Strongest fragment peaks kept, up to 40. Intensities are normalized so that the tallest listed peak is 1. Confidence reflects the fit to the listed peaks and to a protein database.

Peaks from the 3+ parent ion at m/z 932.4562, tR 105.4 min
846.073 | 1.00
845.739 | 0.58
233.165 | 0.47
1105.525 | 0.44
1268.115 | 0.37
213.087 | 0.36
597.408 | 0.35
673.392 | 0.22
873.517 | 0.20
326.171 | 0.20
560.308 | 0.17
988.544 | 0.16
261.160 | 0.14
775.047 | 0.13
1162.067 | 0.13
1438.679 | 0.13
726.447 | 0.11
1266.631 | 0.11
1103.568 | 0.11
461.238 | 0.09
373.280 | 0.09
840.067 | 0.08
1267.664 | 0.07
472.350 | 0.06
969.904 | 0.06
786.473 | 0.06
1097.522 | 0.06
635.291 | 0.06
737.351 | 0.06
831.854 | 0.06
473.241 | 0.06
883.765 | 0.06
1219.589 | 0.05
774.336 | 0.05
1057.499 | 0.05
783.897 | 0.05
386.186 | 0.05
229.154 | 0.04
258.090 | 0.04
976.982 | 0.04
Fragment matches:
597.408 y(5)
726.447 y(6) +E
873.517 y(7) +F
988.544 y(8) +D
1103.568 y(9) +D
1266.631 y(10) +Y
1438.679 y(12) +GD
783.897 y(13)++ +K
976.982 y(16)++ +KEE
1105.525 y(18)++ +PC[Carbamidomethyl]
1162.067 y(19)++ +L
1219.589 y(20)++ +D
1268.115 y(21)++ +P
845.739 y(21)+++
261.160 b(2) +FL
473.241 b(4) +PD
233.165 a(2)
213.087 int. PD
258.090 int. PC[Carbamidomethyl]
326.171 int. LPD
386.186 int. PC[Carbamidomethyl]K
846.073 y(21)+++ 13C
Interpretation: FLPDLPC[Carbamidomethyl]KEEKGDYDDFEPVLLR [99%]
Modifications: carbamidomethylation on C7; Monoisotopic mass: 2794.3524 Da; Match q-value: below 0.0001; Protein: Gelsolin-like domain-containing protein (NEMVEDRAFT_v1g177729, A7RGU9); Position in protein: 254-276; Taxon: Nematostella vectensis; Order not shown by the fragments: F1-L2, P6-C7, K8-E10, G12-D13, P19-R23

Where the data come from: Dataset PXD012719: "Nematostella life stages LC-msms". The sample derives from Nematostella vectensis. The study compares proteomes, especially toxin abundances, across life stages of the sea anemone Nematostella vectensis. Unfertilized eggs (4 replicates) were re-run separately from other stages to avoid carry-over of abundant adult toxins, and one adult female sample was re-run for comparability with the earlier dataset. Protein digestion was performed with trypsin. Fragment spectra were generated by HCD and measured on Q Exactive.